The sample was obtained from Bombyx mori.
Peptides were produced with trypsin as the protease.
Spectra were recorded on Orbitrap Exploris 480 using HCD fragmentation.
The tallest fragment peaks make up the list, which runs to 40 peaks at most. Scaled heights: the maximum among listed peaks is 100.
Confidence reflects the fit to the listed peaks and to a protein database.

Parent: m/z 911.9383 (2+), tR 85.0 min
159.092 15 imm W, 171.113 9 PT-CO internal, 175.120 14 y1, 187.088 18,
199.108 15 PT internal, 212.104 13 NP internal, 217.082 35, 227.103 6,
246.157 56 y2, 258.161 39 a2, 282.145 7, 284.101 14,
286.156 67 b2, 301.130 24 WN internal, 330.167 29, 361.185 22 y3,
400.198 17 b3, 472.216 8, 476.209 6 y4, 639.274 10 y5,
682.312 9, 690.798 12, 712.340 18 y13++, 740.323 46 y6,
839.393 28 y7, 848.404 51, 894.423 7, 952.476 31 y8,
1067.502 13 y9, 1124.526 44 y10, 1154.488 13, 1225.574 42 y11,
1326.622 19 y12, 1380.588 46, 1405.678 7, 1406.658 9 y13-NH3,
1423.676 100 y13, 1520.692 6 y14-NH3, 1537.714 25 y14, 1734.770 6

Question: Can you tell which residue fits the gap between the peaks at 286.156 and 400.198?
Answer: The step is 114.042; asparagine (N) has residue mass 114.043 and matches it.

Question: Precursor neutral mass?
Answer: (m/z − 1.00728) × 2 = 1821.862 Da.

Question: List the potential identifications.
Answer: VWNPTTGDLVTYDDAR - 0.99

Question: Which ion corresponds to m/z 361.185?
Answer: Assignment for m/z 361.185: y3, i.e. the last 3 residues (DAR), charge 1+.

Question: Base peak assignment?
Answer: That's y13 at m/z 1423.676, in other words the last 13 residues (PTTGDLVTYDDAR), charge 1+.

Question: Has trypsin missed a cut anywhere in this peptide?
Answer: Zero missed sites.

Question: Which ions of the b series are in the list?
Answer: b2 and b3.